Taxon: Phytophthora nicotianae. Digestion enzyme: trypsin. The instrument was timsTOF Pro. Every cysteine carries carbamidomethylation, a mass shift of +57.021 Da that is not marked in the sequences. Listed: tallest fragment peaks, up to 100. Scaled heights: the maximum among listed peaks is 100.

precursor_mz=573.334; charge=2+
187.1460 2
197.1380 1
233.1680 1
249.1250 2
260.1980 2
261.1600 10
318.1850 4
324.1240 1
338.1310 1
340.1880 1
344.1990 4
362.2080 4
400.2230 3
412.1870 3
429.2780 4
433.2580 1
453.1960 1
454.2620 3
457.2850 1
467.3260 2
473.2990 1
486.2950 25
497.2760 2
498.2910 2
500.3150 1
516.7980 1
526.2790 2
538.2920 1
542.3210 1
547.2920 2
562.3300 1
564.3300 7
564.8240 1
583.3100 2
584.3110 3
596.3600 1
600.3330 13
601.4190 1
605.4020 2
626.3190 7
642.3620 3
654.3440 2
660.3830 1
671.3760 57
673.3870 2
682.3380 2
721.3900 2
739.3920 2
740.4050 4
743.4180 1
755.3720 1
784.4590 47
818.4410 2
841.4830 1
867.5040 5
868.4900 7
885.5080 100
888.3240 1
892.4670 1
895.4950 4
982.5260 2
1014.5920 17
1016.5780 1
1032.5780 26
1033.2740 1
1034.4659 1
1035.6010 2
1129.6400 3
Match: LFTLANPELK
How sure: high
PTMs: none
Elemental formula: C54H88N12O15
Bond coverage: 7 of 9
Measured neutral mass: 1144.653 Da
Stretches of unproven order: P7-E8, L9-K10
Assigned peaks: {"y2": 260.1980, "y4": 486.2950, "y5": 600.3330, "y6": 671.3760, "y7": 784.4590, "y8": 885.5080, "y9": 1032.5780, "b2": 261.1600, "b3": 362.2080, "y5-NH3": 583.3100, "y6-NH3": 654.3440, "y8-H2O": 867.5040, "b3-H2O": 344.1990, "b4-H2O": 457.2850, "b6-H2O": 642.3620, "b7-NH3": 740.4050, "b9-NH3": 982.5260, "a2": 233.1680, "precursor-H2O++": 564.3300, "precursor-NH3++": 564.8240, "internal FT": 249.1250, "internal PEL": 340.1880, "internal TLAN": 400.2230, "internal ANPE": 412.1870}